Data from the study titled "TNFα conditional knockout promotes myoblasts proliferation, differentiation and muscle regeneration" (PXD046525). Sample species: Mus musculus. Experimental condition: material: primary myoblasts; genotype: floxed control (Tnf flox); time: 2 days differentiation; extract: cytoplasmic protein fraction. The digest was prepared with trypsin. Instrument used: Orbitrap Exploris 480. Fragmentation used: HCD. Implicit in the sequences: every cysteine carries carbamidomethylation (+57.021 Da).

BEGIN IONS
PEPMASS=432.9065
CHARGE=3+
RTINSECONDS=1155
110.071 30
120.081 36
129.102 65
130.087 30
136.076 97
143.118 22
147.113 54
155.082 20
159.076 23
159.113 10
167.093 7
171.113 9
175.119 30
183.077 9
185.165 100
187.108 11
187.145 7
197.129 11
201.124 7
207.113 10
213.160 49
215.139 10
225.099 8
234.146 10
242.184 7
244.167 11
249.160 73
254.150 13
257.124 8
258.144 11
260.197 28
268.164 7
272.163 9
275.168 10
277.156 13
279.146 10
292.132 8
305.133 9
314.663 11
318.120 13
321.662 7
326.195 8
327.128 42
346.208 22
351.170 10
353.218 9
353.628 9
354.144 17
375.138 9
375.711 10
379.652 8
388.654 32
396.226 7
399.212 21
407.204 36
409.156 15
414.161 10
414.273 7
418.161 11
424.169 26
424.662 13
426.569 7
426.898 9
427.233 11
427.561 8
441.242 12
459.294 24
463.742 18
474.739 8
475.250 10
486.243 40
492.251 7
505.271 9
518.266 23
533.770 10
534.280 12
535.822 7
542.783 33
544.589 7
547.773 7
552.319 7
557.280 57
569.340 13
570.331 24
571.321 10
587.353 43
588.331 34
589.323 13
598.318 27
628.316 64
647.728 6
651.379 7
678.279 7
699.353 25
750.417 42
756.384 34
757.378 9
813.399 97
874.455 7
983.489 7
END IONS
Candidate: VLTGLGGAAASSHR
Posterior probability: 0.99
Alternative assignments: n/a
PTMs: none
Chemical formula: C54H93N19O18
Calculated mass: 1295.6946 Da
Bonds covered: 11 of 13
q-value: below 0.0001
Source protein: HEAT repeat-containing protein 5B (Heatr5b, Q8C547)
Residues: 163-176
Organism: Mus musculus
Ions assigned:
110.071	immonium H
175.119	y1
185.165	a2
213.160	b2
254.150	internal-LTG-H2O
257.124	internal-GGAA
272.163	internal-LTG
279.146	y5(2+)
314.663	y6(2+)
353.218	b4-H2O
399.212	y3
407.204	y9(2+)
426.898	prec-H2O(3+)
427.233	prec-NH3(3+)
463.742	y10(2+)
486.243	y4
492.251	y11(2+)
533.770	y12-H2O(2+)
542.783	y12(2+)
557.280	y5
628.316	y6
651.379	b8-H2O
699.353	y7
756.384	y8
813.399	y9
983.489	y11